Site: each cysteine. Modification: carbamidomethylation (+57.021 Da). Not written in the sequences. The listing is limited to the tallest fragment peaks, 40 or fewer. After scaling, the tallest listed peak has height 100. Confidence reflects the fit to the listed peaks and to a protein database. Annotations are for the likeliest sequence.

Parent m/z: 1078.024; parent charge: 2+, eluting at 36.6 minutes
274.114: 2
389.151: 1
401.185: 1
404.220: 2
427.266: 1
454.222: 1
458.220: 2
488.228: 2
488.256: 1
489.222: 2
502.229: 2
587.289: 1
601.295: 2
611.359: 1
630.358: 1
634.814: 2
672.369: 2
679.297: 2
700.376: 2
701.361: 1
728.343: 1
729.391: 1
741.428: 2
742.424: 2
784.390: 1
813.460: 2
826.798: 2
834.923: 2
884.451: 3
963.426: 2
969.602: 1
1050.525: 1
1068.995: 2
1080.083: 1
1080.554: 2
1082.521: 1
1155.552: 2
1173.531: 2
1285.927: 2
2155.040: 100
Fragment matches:
404.22: y4
963.43: y10
728.34: y16++
274.11: b2 +SW
389.15: b3 +D
601.30: b5 +VI
700.38: b6 +V
813.46: b7 +I
672.37: a6
1069.00: precursor-H2O++
2155.04: precursor
Peptide: SWDVIVIGGGHAGCEAAAASAR (prob. 0.90)
Elemental formula: C91H143N29O30S; Theoretical neutral mass: 2154.0276 Da; Intensity explained: 72%; Bonds covered: 7 of 21; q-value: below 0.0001; Protein match: tRNA uridine 5-carboxymethylaminomethyl modification enzyme MnmG (mnmG, B8GW33); Position in protein: 4-25; Taxon: Caulobacter vibrioides; Measured neutral mass: 2154.033 Da

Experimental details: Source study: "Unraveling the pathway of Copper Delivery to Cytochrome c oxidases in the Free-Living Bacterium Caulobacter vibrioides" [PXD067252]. In terms of species, the sample is from Caulobacter vibrioides NA1000. Recorded for this sample: strain: NA1000; material: whole cells. Enzyme used for proteolysis: trypsin. Instrument used: timsTOF Pro.